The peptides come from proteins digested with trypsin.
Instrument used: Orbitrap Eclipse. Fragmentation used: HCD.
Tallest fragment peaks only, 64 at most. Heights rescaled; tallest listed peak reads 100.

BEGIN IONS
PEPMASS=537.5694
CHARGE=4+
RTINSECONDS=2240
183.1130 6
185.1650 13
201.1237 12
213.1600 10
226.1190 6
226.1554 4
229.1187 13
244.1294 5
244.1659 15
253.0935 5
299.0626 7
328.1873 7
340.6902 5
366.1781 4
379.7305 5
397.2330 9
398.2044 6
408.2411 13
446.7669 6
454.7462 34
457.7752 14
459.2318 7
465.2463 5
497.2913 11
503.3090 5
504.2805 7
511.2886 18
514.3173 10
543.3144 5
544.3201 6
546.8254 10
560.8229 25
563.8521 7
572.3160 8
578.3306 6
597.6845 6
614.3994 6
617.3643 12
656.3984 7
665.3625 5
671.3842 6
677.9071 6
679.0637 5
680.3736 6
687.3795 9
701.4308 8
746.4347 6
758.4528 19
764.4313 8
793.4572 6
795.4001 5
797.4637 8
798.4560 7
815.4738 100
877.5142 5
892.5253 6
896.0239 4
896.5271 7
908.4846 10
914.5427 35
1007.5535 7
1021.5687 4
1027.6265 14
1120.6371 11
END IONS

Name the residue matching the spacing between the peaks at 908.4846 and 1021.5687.
For a gap of 113.0841, the match is leucine or isoleucine (L/I), with residue mass 113.0841.

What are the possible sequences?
{"LDKSVIHDIVLVGGSTRIPK": "99%"}

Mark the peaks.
{"int(VI-28)": 185.1650, "a(2)": 201.1237, "int(VI)": 213.1600, "y(2)-18": 226.1554, "b(2)": 229.1187, "int(DK)": 244.1294, "y(2)": 244.1659, "int(HD)": 253.0935, "int(DIV)": 328.1873, "int(IHD)": 366.1781, "y(7)^2+": 379.7305, "b(7)^2+": 397.2330, "y(8)^2+": 408.2411, "b(8)^2+": 454.7462, "y(9)^2+": 457.7752, "int(VIHD)": 465.2463, "b(9)^2+": 511.2886, "y(10)^2+": 514.3173, "b(5)": 543.3144, "b(10)^2+": 560.8229, "y(11)^2+": 563.8521, "y(5)": 614.3994, "b(11)^2+": 617.3643, "b(6)": 656.3984, "y(13)^2+": 677.9071, "y(6)": 701.4308, "y(14)^2+": 746.4347, "y(7)": 758.4528, "b(7)": 793.4572, "y(8)-18": 797.4637, "y(8)": 815.4738, "y(9)-18": 896.5271, "b(8)": 908.4846, "y(9)": 914.5427, "b(9)": 1021.5687, "y(10)": 1027.6265, "b(10)": 1120.6371}